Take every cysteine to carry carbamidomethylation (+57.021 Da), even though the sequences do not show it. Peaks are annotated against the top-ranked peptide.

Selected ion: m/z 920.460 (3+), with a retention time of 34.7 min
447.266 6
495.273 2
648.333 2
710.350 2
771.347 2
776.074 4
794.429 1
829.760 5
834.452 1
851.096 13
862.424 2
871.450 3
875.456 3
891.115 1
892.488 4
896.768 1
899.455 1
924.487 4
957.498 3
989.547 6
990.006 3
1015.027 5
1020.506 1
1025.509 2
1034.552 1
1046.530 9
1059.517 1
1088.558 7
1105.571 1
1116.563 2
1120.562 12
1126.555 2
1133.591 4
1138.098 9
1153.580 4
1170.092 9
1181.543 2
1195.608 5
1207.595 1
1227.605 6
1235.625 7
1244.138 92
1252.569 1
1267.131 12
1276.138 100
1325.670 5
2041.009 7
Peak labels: 447.266 [y4], 989.547 [y9], 495.273 [y9++], 794.429 [y14++], 924.487 [y16++ +M[+15.9949]L], 990.006 [y17++ +M], 1120.562 [y19++ +FN], 1170.092 [y20++ +V], 1227.605 [y21++ +D], 1276.138 [y22++ +P], 851.096 [y22+++], 892.488 [y16-CH4SO++], 1088.558 [y19-CH4SO++], 1138.098 [y20-CH4SO++], 1195.608 [y21-CH4SO++], 1244.138 [y22-CH4SO++], 1267.131 [y22-H2O++]
Peptide call: AHPDVFNMM[+15.9949]LQILEDGRLTDSKGR 0.80 / AHPDVFNM[+15.9949]MLQILEDGRLTDSKGR 0.05
Too few site-determining ions to place the modification firmly.
Precursor neutral mass: 2758.358 Da

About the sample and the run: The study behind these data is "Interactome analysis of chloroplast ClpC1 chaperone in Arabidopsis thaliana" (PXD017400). Species sampled: Arabidopsis thaliana. Protein cleavage by trypsin. The instrument was Q Exactive.